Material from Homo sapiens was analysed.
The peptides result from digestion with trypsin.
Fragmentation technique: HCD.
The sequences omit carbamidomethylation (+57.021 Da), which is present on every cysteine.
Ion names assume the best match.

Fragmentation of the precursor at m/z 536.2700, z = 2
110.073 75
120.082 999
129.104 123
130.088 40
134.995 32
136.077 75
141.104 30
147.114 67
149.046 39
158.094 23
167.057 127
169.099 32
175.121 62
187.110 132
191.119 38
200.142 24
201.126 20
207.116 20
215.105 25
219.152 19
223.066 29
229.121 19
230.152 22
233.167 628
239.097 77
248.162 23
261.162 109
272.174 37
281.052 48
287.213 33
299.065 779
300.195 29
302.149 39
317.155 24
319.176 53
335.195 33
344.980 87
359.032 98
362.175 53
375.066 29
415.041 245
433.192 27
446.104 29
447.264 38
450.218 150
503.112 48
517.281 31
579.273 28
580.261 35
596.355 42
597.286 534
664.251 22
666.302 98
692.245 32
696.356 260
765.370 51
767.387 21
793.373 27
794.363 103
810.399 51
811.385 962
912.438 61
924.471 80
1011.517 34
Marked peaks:
ion	m/z
y1+ +R	175.121
y3+ +SG	319.176
y4+ +M	450.218
y5+ +F	597.286
y6+ +V	696.356
y7+ +N(+0.98)	811.385
y8+ +L	924.471
b2+ +FL	261.162
y1-NH3+	158.094
y3-NH3+	302.149
y4-NH3+	433.192
y5-H2O+	579.273
y5-NH3+	580.261
y7-H2O+	793.373
y7-NH3+	794.363
a2+	233.167
int(N(+0.98)V-CO)	187.110
int(LN(+0.98)-CO)	201.126
int(N(+0.98)V)	215.105
int(LN(+0.98))	229.121
int(N(+0.98)VF)	362.175
imm F	120.082
Candidate: FLN(+0.98)VFMSGR (near certain, 99%)
Modified residues: deamidation on N3
Chemical formula: C49H74N12O13S
Mass error: +3.3 ppm
Bonds covered: 7 of 8
Taxon: Homo sapiens